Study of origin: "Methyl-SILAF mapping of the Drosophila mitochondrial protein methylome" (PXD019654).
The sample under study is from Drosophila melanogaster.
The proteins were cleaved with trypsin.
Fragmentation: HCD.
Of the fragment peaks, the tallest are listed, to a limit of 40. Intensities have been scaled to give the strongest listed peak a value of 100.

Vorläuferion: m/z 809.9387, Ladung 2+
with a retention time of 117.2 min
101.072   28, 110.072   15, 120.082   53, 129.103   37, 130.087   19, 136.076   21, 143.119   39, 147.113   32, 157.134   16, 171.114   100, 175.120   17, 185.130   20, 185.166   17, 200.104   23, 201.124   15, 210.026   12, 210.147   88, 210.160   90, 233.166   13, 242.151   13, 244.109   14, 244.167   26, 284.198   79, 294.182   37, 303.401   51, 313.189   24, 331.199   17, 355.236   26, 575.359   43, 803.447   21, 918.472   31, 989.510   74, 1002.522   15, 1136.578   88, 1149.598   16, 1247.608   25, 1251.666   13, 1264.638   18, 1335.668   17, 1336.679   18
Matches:
* AVLAQFADNNPALFK, 99%
Calculated mass: 1617.8515 Da; Intensity explained: 66%; Backbone bonds with an ion: 10 of 14; From protein: Peroxisomal multifunctional enzyme type 2 (Mfe2, Q9VXJ0); Location: 529-543; Precursor neutral mass: 1617.863 Da
Marked peaks:
171.11,b2
1136.58,y10
284.20,b3
989.51,y9
120.08,imm. F
575.36,y5
143.12,a2
129.10,y1-H2O
294.18,y2
147.11,y1
918.47,y8
101.07,imm. Q
355.24,b4
1247.61,y11-NH3
313.19,internal LAQ
200.10,internal AQ
803.45,y7
185.13,internal LA
130.09,y1-NH3
1264.64,y11
1336.68,y12 isotope
1335.67,y12
157.13,internal LA-CO